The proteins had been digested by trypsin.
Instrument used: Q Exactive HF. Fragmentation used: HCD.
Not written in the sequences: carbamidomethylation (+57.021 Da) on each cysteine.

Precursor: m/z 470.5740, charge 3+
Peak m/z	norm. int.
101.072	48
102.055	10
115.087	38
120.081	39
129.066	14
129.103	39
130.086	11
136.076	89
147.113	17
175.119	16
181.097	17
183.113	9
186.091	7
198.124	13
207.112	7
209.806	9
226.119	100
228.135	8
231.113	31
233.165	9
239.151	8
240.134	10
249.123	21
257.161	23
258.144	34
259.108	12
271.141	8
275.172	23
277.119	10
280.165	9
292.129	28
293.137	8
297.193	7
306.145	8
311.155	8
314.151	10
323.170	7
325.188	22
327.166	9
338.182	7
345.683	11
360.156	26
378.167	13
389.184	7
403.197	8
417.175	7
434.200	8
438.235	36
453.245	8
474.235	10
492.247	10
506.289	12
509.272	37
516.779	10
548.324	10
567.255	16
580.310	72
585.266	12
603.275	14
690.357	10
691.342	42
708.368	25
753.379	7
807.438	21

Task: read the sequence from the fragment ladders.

Precursor neutral mass is 1408.700 Da (m/z 470.5740, charge state 3+).

y series, read from the C-terminus, beginning at water plus a proton (19.018):
y1 147.113: +128.095 = K
y2 275.172: +128.059 = Q
y3 438.235: +163.063 = Y
y4 509.272: +71.037 = A
y5 580.310: +71.038 = A
y6 708.368: +128.058 = Q
y7 807.438: +99.070 = V
Gap between the last y ion and the whole peptide (MH+): 602.27 = a gap, left open

The b series goes from the N-terminus, and its starting value is a proton (1.007):
b2 277.119: +276.112 = maybe E + F; order not shown
b3 378.167: +101.048 = T
b5 603.275: +225.108 = maybe P + Q; order not shown

Combined: <gap 276.112>T<gap 225.108>VQAAYQK. These steps give only the mass of each gap.

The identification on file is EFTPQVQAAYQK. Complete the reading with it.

The gap of 276.112 is EF, calculated 276.111.
The gap of 225.108 is PQ, calculated 225.111.
Total: 1408.699 Da calculated, 1408.700 Da from the precursor.

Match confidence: 99%
Ions assigned:
101.072,immonium Q
102.055,a1
120.081,immonium F
129.103,y1-H2O
130.086,y1-NH3
136.076,immonium Y
147.113,y1
198.124,internal-PQ-CO
226.119,internal-PQ
228.135,internal-QV
249.123,a2
257.161,y2-H2O
258.144,y2-NH3
259.108,b2-H2O
271.141,internal-QAA
275.172,y2
277.119,b2
292.129,internal-YQ
306.145,internal-AAY
325.188,internal-PQV
327.166,internal-TPQ
360.156,b3-H2O
378.167,b3
438.235,y3
453.245,internal-PQVQ
474.235,internal-FTPQ
492.247,y4-NH3
509.272,y4
516.779,y9++
580.310,y5
585.266,b5-H2O
603.275,b5
691.342,y6-NH3
708.368,y6
807.438,y7